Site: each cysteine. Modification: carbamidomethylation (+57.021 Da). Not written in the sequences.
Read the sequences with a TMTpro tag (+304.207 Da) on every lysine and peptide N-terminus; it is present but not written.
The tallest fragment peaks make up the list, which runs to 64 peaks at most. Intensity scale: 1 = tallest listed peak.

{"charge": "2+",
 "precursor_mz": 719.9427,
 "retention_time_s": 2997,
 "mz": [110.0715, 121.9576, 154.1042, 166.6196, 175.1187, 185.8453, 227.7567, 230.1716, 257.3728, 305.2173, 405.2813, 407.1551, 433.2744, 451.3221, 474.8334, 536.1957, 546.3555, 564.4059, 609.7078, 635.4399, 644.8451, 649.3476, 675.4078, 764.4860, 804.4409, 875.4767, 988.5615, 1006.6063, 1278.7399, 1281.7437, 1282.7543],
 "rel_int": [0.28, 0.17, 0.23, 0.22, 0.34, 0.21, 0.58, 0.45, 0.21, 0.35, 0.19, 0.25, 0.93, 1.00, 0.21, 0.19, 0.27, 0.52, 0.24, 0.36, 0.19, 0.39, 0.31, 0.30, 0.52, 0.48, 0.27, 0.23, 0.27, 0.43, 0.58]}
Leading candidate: QLEEALK (99%)
Chemical formula: C52[13C]14H113N11[15N]4O19
Calculated mass: 1437.8688 Da
Precursor mass error: +1.4 ppm
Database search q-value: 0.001
Precursor neutral mass: 1437.871 Da
Residues the ladder does not order: none
Labelled peaks: 405.2813 is a1+, 433.2744 is b1+, 451.3221 is y1+, 546.3555 is b2+, 564.4059 is y2+, 635.4399 is y3+, 675.4078 is b3+, 764.4860 is y4+, 804.4409 is b4+, 875.4767 is b5+, 988.5615 is b6+, 1006.6063 is y6+

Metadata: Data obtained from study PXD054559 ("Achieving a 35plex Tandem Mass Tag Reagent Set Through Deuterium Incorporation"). Source organism: Homo sapiens. Sample conditions: material: cells. The sample was digested using trypsin. How were the ions fragmented? By HCD.